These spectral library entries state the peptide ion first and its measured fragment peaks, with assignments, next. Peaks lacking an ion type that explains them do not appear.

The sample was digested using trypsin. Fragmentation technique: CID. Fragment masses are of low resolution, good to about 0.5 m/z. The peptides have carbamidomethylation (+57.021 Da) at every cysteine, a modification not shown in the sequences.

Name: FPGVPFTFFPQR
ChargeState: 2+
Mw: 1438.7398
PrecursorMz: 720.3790
masses: [1039.14, 373.08, 694.26, 401.03, 646.51, 598.22, 402.04, 244.98, 216.95, 645.19, 302.82, 893.12]
heights: [999, 482, 426, 319, 114, 113, 90, 55, 40, 37, 28, 26]
ann: ["y8", "a4", "y5", "b4", "y11++", "y10++", "b4 iso1", "b2", "a2", "b6", "y2", "b8"]
Probability correct: 98%

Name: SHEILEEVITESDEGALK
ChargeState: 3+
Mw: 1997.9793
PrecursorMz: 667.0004
masses: [640.89, 927.05, 576.31, 525.75, 475.14, 531.85, 834.94]
heights: [999, 648, 474, 399, 289, 217, 189]
ann: ["b11++", "b17++", "b10++", "b9++", "y9++", "y10++", "b15++"]
Probability correct: 95%